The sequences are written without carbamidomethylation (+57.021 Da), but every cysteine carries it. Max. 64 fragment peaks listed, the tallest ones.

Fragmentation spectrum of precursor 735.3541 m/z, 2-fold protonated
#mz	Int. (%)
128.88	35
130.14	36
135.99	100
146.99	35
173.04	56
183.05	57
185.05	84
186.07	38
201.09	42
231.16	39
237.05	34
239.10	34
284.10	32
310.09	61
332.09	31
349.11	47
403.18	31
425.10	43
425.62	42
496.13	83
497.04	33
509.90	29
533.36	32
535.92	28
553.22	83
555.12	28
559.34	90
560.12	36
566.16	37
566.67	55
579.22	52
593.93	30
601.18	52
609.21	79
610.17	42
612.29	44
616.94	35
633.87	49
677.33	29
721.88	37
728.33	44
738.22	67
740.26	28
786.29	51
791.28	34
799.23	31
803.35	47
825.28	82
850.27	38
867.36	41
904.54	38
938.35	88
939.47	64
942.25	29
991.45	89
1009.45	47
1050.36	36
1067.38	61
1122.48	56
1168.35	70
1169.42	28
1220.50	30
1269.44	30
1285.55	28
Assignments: {"146.99": "y1", "310.09": "y2", "425.10": "y3", "496.13": "y4", "609.21": "y5", "738.22": "y6", "867.36": "y7", "938.35": "y8", "1067.38": "y9", "1168.35": "y10", "1269.44": "y11", "201.09": "b2", "403.18": "b4", "183.05": "b2-18", "284.10": "b3-18", "173.04": "a2", "135.99": "imm Y", "497.04": "y4 M+1", "610.17": "y5 M+1", "939.47": "y8 M+1", "1169.42": "y10 M+1"}
ID: LSTTEAEELADYK (confident, 99%)
Modifications: none | Molecular formula: C63H100N14O26 | Precursor error: +0.2 ppm | Intensity explained: 38% | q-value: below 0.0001 | Species: Trichodesmium erythraeum

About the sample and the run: The sample is from Trichodesmium erythraeum IMS101. Recorded for this sample: strain: IMS101. Peptides were generated by digestion with trypsin. Acquisition was done on Orbitrap Fusion. The fragment scans are low resolution (about ±0.5 m/z).